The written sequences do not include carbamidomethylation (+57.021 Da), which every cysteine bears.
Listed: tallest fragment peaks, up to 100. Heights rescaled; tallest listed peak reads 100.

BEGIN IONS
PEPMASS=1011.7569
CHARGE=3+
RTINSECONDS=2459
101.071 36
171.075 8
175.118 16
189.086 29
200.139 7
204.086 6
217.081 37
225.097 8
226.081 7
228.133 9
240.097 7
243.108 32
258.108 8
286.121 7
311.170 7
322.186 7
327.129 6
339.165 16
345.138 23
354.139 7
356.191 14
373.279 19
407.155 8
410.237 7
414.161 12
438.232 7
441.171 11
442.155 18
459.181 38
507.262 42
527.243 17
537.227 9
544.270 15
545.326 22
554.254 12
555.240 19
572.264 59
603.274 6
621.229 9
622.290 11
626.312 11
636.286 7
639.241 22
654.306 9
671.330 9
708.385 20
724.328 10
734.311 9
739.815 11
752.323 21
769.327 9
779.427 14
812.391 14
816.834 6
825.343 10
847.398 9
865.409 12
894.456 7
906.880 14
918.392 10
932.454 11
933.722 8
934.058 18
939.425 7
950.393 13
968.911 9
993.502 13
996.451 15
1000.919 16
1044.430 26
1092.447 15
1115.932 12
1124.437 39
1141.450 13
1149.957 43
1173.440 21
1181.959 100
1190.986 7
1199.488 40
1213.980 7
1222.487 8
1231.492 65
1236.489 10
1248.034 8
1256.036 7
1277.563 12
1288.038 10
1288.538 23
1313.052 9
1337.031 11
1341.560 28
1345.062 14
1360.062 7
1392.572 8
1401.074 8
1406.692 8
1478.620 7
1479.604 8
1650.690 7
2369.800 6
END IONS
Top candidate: SEQNLVDCSTSYGNHGCQGGLM[Oxidation]DNAFR
Confidence: 0.99
Other contenders: none
Precursor error: +1.4 ppm
Bonds covered: 20 of 26
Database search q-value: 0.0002
Observed mass: 3032.249 Da
Termini: one end was not made by the enzyme
Identified fragments:
101.071 imm Q
175.118 y1
189.086 a2
200.139 internal NL-CO
217.081 b2
228.133 internal NL
240.097 internal EQ-H2O
243.108 internal QN
258.108 internal EQ
322.186 y2
327.129 b3-H2O
345.138 b3
356.191 internal QNL
441.171 b4-H2O
442.155 b4-NH3
459.181 b4
507.262 y4
544.270 a5
554.254 b5-H2O
555.240 b5-NH3
572.264 b5
622.290 y5
654.306 b6-NH3
671.330 b6
739.815 y13^2
769.327 y6
816.834 y15-NH3^2
825.343 y15^2
906.880 y16^2
918.392 y17-CH4SO^2
932.454 y9-CH4SO
939.425 y8
950.393 y17^2
968.911 y18-CH4SO^2
996.451 y9
1000.919 y18^2
1044.430 y19^2
1092.447 y20-CH4SO^2
1115.932 y20-NH3^2
1124.437 y20^2
1149.957 y21-CH4SO^2
1173.440 y21-NH3^2
1181.959 y21^2
1199.488 y22-CH4SO^2
1222.487 y22-H2O^2
1231.492 y22^2
1256.036 y23-CH4SO^2
1277.563 y12-CH4SO
1288.038 y23^2
1288.538 y23^2 isotope
1313.052 y24-CH4SO^2
1341.560 y12
1345.062 y24^2
1478.620 y13

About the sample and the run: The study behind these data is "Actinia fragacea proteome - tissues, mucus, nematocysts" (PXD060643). The sample derives from Actinia fragacea. The sample: extract: SDT buffer protein extract, trypsin digest. Digest: trypsin. Acquisition instrument: Q Exactive HF.